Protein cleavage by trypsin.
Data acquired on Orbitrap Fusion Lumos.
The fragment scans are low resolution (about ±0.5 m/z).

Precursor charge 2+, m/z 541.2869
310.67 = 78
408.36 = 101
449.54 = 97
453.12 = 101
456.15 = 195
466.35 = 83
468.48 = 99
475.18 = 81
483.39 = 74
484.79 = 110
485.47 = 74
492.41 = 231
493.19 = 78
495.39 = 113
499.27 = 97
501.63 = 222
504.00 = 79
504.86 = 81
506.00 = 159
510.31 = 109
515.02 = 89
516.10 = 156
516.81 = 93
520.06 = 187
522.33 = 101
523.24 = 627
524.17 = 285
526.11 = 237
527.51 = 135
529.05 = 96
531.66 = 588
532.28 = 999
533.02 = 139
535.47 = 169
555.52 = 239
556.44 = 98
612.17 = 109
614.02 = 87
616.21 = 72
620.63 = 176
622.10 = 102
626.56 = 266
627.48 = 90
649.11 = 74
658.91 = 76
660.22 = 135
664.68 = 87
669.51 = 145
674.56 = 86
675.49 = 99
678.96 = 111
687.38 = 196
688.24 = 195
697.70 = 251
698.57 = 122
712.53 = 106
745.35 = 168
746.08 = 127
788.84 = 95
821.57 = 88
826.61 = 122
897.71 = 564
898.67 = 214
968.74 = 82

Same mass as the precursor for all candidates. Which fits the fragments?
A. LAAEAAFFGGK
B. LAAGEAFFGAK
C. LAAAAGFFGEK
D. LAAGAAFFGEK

Candidate A. The b and y ion matches total 13 for A, 6 for B, 6 for C and 7 for D.

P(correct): 0.99
What each peak is: 532.28 is prec-H2O++ | 897.71 is y9 | 626.56 is y6 | 697.70 is y7 | 555.52 is y5 | 898.67 is y9 13C | 527.51 is b6 | 698.57 is y7 13C | 826.61 is y8 | 408.36 is y4 | 556.44 is y5 13C | 449.54 is y9++ | 627.48 is y6 13C | 821.57 is b8 | 674.56 is b7 | 968.74 is y10